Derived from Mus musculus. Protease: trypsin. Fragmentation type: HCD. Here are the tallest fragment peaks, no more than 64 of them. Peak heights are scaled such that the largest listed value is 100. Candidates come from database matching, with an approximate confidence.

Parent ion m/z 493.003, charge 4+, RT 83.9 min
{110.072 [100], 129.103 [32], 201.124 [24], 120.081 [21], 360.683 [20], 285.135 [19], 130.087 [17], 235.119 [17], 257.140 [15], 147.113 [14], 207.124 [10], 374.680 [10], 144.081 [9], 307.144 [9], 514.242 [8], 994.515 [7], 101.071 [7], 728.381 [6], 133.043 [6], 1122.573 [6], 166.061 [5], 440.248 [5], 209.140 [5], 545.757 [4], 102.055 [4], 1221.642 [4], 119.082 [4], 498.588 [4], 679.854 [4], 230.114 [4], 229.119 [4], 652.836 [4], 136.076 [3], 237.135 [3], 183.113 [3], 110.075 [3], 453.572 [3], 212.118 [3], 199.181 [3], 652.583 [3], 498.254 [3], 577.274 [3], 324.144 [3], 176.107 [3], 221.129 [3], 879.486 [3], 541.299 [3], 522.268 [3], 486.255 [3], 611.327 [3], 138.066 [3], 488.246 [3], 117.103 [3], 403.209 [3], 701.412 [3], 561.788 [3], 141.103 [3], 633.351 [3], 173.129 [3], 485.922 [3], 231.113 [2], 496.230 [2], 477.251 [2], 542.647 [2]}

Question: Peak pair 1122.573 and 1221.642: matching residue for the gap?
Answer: The two peaks differ by 99.069; this matches valine (V), residue mass 99.068.

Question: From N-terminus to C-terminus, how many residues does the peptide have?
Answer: 16 amino acid residues.

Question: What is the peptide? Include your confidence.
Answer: HFTQPHVQDFVRAVC(+57.02)K
Confidence in the match: 0.99
Other possibilities: none close

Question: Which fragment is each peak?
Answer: 110.072 immonium H | 129.103 y1-H2O | 120.081 immonium F | 285.135 b2 | 130.087 y1-NH3 | 235.119 int. PH | 257.140 a2 | 147.113 y1 | 207.124 int. PH-CO | 374.680 b6 2+ | 307.144 y2 | 514.242 b4 | 994.515 y8 | 101.071 immonium Q | 728.381 y12 2+ | 133.043 immonium C(cam) | 1122.573 y9 | 440.248 y7 2+ | 209.140 int. HV-CO | 545.757 b9 2+ | 1221.642 y10 | 498.588 b12 3+ M+1 | 679.854 y11 2+ | 230.114 int. TQ | 237.135 int. HV | 453.572 y11 3+ | 498.254 b12 3+ | 577.274 int. PHVQD | 879.486 y7 | 486.255 y12 3+ M+1 | 611.327 y10 2+ | 488.246 b8 2+ | 561.788 y9 2+ | 633.351 y5 | 485.922 y12 3+ | 496.230 b4-H2O | 477.251 y4

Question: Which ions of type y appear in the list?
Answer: y1, y2, y4, y5, y7, y8, y9, y10, y11 and y12.